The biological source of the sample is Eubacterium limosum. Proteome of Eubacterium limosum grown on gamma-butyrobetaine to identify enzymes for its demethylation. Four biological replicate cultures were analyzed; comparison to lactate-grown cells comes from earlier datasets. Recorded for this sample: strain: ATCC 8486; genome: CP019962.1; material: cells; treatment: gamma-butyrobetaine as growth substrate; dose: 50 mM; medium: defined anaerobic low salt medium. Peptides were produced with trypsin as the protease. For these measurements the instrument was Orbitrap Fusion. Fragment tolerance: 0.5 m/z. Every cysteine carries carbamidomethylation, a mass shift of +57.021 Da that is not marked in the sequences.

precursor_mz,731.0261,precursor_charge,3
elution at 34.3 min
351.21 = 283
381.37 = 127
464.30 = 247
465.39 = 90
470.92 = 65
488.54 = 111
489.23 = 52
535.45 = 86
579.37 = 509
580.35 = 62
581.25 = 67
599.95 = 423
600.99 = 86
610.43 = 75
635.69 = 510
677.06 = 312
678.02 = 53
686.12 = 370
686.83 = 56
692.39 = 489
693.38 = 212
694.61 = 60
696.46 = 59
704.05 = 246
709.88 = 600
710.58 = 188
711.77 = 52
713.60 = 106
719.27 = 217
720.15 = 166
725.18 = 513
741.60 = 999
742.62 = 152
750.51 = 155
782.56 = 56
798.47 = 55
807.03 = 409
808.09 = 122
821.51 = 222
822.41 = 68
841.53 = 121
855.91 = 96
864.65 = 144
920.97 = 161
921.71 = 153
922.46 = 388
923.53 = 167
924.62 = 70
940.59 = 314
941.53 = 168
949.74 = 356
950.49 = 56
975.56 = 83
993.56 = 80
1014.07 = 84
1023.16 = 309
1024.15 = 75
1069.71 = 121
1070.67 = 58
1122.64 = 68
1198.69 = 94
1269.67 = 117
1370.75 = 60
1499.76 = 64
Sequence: PGILTQCAVEEATELDLGM[Oxidation]K [0.99]
Modified residues: oxidation on M19
Elemental formula: C92H155N23O34S2
Error: +0.8 ppm
Explained intensity: 73%
Protein: Propanediol dehydratase (pduC, A0AAC9QSZ4)
Protein's organism: Eubacterium limosum
Residues the ladder does not order: P1-L4, T5-Q6, C7-A8
Marked peaks: 741.60 = b14-H2O++, 725.18 = p-H2O+++, 635.69 = b12++, 579.37 = y5, 692.39 = y6, 599.95 = b11++, 807.03 = b15++, 922.46 = y8, 686.12 = b13++, 949.74 = b18++, 940.59 = b9 or b18-H2O++, 677.06 = b13-H2O++, 1023.16 = b19++, 351.21 = y3, 464.30 = y4, 821.51 = y7, 693.38 = y6 M+1, 920.97 = b17++, 750.51 = b14++, 864.65 = b16++, 381.37 = b4, 1069.71 = b10, 841.53 = b8, 1269.67 = b12, 1198.69 = b11, 465.39 = y4 M+1, 535.45 = b10++, 1014.07 = b19-H2O++, 975.56 = y9-H2O, 993.56 = y9, 610.43 = b6, 822.41 = y7 M+1, 1122.64 = y10, 470.92 = b9++, 1499.76 = b14, 580.35 = y5 M+1, 1370.75 = b13, 1070.67 = b10 M+1, 782.56 = y14-H2O++